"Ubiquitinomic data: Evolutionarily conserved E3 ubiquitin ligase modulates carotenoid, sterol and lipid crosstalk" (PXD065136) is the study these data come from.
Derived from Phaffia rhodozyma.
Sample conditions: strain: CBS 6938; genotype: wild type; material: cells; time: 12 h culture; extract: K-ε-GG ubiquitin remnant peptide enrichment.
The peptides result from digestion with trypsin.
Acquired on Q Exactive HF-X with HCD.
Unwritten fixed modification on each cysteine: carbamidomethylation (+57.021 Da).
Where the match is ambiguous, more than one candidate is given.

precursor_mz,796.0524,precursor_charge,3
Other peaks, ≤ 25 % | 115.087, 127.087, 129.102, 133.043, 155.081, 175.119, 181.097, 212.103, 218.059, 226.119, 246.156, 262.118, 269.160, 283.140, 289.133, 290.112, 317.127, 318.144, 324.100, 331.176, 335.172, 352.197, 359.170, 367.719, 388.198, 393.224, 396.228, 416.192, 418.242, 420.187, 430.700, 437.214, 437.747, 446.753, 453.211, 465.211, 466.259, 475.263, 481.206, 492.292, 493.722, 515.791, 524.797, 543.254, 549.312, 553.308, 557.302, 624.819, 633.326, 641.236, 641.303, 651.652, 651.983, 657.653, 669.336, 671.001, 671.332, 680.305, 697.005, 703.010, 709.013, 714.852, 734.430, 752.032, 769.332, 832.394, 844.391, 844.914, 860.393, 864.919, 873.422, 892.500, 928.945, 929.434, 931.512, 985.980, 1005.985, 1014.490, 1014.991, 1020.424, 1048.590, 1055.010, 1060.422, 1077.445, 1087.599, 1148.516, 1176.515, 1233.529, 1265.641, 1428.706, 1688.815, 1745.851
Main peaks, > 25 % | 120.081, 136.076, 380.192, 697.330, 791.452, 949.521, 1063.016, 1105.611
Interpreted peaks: 175.119 is y1, 246.156 is y2, 393.224 is y3, 492.292 is y4, 734.430 is y5, 367.719 is y5++, 791.452 is y6, 396.228 is y6++, 892.500 is y7, 446.753 is y7++, 949.521 is y8, 475.263 is y8++, 1048.590 is y9, 524.797 is y9++, 1105.611 is y10, 553.308 is y10++, 1265.641 is y11, 633.326 is y11++, 1428.706 is y12, 714.852 is y12++, 1688.815 is y14, 844.914 is y14++, 1745.851 is y15, 873.422 is y15++, 985.980 is y17++, 1014.490 is y18++, 1063.016 is y19++, 709.013 is y19+++, 262.118 is b3, 359.170 is b4, 416.192 is b5, 641.303 is b7, 437.747 is y7-H2O++, 931.512 is y8-H2O, 466.259 is y8-H2O++, 515.791 is y9-H2O++, 1087.599 is y10-H2O, 864.919 is y15-NH3++, 928.945 is y16-NH3++, 1005.985 is y18-NH3++, 331.176 is a4, 388.198 is a5, 127.087 is internal PG-CO, 155.081 is internal PG, 218.059 is internal CG, 226.119 is internal PQ, 283.140 is internal GPQ, 317.127 is internal CGV, 318.144 is internal GPY, 324.100 is internal YC, 380.192 is internal PGPQ, 437.214 is internal PGPQG, 481.206 is internal GPYY, 543.254 is internal PQGPY, 641.236 is internal PYYCG, 120.081 is imm. F, 133.043 is imm. C(cam), 136.076 is imm. Y, 1014.991 is y18++ iso1
Rank 1: GGFPGPQGPYYCGVGTGK[GG]VFAR
Match probability: 99%
Not ruled out: none close
Chemical formula: C108H156N30O30S | Precursor mass error: +1.2 ppm | Intensity explained: 75% | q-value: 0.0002 | Source protein: Glutamine synthetase (A0A0F7SH52) | Taxon: Phaffia rhodozyma | Neutral mass: 2385.135 Da | Residues the ladder does not order: G1-F3, P6-Q7, P9-Y10